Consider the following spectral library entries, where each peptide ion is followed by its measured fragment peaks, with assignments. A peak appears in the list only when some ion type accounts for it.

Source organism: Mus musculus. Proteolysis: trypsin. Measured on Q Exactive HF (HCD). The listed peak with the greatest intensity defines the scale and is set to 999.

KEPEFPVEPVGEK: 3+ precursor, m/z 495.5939
[102.055,108] "immonium E"
[120.081,999] "immonium F"
[129.102,177] "y1-H2O"
[130.086,97] "y1-NH3"
[147.113,181] "y1"
[169.134,82] "PV-CO internal"
[197.128,59] "PV internal"
[227.103,62] "EP internal"
[265.152,52] "y5(2+)"
[333.177,110] "y3"
[405.213,55] "b7-H2O(2+)"
[427.734,76] "y8(2+)"
[484.244,83] "b4"
[529.299,231] "y5"
[631.309,341] "b5"
[640.329,111] "y6-H2O"
[757.412,80] "y7"
Assignment confidence: 99%

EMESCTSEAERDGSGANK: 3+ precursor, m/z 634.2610
[102.055,481] "a1"
[104.053,60] "immonium M"
[129.102,337] "y1-H2O"
[130.087,108] "y1-NH3"
[147.113,160] "y1"
[171.076,117] "TS-H2O internal"
[189.088,55] "TS internal"
[199.072,153] "ES-H2O internal"
[201.087,41] "EA internal"
[217.081,117] "ES internal"
[233.095,464] "a2"
[243.080,368] "b2-H2O"
[261.090,167] "b2"
[261.156,115] "y2"
[372.122,67] "b3-H2O"
[389.217,39] "y4"
[502.742,167] "y10(2+)"
[533.268,159] "y6"
[567.266,153] "y11(2+)"
[610.779,377] "y12(2+)"
[661.302,485] "y13(2+)"
[704.293,38] "y14-NH3(2+)"
[712.808,595] "y14(2+)"
[747.320,56] "y15-H2O(2+)"
[756.324,999] "y15(2+)"
[811.837,293] "y16-H2O(2+)"
[820.843,585] "y16(2+)"
[1004.477,52] "y10"
Assignment confidence: 99%

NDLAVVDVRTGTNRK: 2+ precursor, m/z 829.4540
[230.077,69] "b2"
[343.162,125] "b3"
[414.198,167] "b4"
[457.271,21] "y8-H2O(2+)"
[466.275,999] "y8(2+)"
[513.266,94] "b5"
[523.789,39] "y9(2+)"
[612.336,38] "b6"
[658.376,23] "y12(2+)"
[676.369,42] "y6"
[706.409,71] "y13-NH3(2+)"
[714.919,654] "y13(2+)"
[727.360,86] "b7"
[756.403,165] "b14(2+)"
[756.898,221] "b14(2+) 13C"
[820.454,249] "precursor-H2O(2+)"
[820.943,704] "precursor-NH3(2+)"
[914.521,23] "y8-NH3"
[931.541,164] "y8"
[1029.538,61] "y9-NH3"
[1128.623,89] "y10-NH3"
[1227.685,47] "y11-NH3"
Assignment confidence: 99%

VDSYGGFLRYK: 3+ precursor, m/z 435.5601
[120.081,531] "immonium F"
[129.102,239] "y1-H2O"
[130.086,159] "y1-NH3"
[136.076,809] "immonium Y"
[147.113,241] "y1"
[175.072,112] "DS-CO internal"
[187.108,184] "a2"
[203.067,100] "DS internal"
[215.102,167] "b2"
[420.740,192] "y7(2+)"
[502.273,194] "y8(2+)"
[545.788,140] "y9(2+)"
[579.364,138] "y4"
[603.301,136] "y10(2+)"
[726.432,198] "y5"
[783.452,204] "y6"
[823.452,70] "y7-NH3"
[840.474,999] "y7"
[1003.544,118] "y8"
Assignment confidence: 99%